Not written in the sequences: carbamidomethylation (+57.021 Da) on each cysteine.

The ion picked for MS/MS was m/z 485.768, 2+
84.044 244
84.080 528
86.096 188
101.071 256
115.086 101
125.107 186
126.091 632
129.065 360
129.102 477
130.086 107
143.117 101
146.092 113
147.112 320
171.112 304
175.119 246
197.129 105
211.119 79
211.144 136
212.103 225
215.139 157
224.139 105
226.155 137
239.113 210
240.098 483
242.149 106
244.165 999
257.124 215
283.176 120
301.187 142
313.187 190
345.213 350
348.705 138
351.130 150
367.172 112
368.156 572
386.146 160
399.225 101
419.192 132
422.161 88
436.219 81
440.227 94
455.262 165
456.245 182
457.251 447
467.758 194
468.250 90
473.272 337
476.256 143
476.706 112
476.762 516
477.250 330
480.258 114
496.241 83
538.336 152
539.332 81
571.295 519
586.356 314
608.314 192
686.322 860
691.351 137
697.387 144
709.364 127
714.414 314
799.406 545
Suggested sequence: QQQIQTPK (99%)
Backbone bonds with an ion: 6 of 7
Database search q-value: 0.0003
Measured neutral mass: 969.521 Da
Peak annotations: y2 = 244.17; b3-17 = 368.16; imm K-17 = 84.08; prec-18^2 = 476.76; b2-17 = 240.10; y1-18 = 129.10; y3 = 345.21; y4 = 473.27; y1 = 147.11; y6 = 714.41; y5 = 586.36; a1 = 101.07; imm Q-17 = 84.04; b2 = 257.12; b2-18 = 239.11; b5-18 = 608.31; imm L/I = 86.10; y4-17 = 456.25; y4-18 = 455.26; y6-17 = 697.39; y6-18^2 = 348.71; y2-18 = 226.16; b6-18 = 709.36; b4-18 = 480.26; b3-18 = 367.17; y1-17 = 130.09; int. QI = 242.15

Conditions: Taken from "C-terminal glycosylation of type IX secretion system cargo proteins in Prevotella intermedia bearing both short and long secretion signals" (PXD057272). Taxon: Prevotella intermedia ATCC 25611 = DSM 20706. Experimental condition: strain: ATCC 25611; medium: brain-heart infusion and tryptic soy broth with hemin, vitamin K and cysteine; time: 24 h growth. Enzyme used for proteolysis: trypsin. For these measurements the instrument was Orbitrap Fusion Lumos.